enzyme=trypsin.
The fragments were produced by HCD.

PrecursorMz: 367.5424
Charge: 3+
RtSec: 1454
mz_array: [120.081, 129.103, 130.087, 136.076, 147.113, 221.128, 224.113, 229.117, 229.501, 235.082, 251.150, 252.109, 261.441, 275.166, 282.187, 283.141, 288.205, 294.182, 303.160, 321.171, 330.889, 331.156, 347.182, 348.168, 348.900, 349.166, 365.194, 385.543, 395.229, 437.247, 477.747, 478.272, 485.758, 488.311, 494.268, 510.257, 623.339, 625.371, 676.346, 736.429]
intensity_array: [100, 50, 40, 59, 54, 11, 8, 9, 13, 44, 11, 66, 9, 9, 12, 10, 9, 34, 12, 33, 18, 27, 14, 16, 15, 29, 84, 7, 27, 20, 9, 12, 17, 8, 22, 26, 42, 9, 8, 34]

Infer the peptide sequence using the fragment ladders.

Precursor: m/z 367.5424; charge: 3+; neutral mass: 1099.605 Da.

Starting from water plus a proton (19.018), the y series reads from the C-terminus:
y1 147.113: +128.095 = K
y2 294.182: +147.069 = F
y3 395.229: +101.047 = T
y4 510.257: +115.028 = D
y5 623.339: +113.082 = L/I
y6 736.429: +113.090 = L/I
From the last y ion to the intact peptide (MH+): 364.18 = a gap, left open

b series (read from the N-terminus; start 1.007, a proton):
b(n) 365.194: +364.187 = a gap, left open
b(n) 478.272: +113.078 = L/I

Sequence with mass gaps: (364.187 Da)LLDTFK. I and L are not distinguished.

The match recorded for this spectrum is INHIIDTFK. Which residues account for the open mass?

INH weighs 364.186, for the gap of 364.187.
The whole peptide comes to 1099.603 Da, against 1099.605 measured.

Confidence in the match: confident, 99%
Ions assigned: 120.081: imm F, 129.103: y1-H2O+, 130.087: y1-NH3+, 147.113: y1+, 224.113: NH-CO internal, 229.117: ID internal, 251.150: HI internal, 252.109: NH internal, 294.182: y2+, 347.182: b3-H2O+, 348.168: b3-NH3+, 365.194: b3+, 395.229: y3+, 437.247: y7++, 478.272: b4+, 485.758: y8-NH3++, 494.268: y8++, 510.257: y4+, 623.339: y5+, 736.429: y6+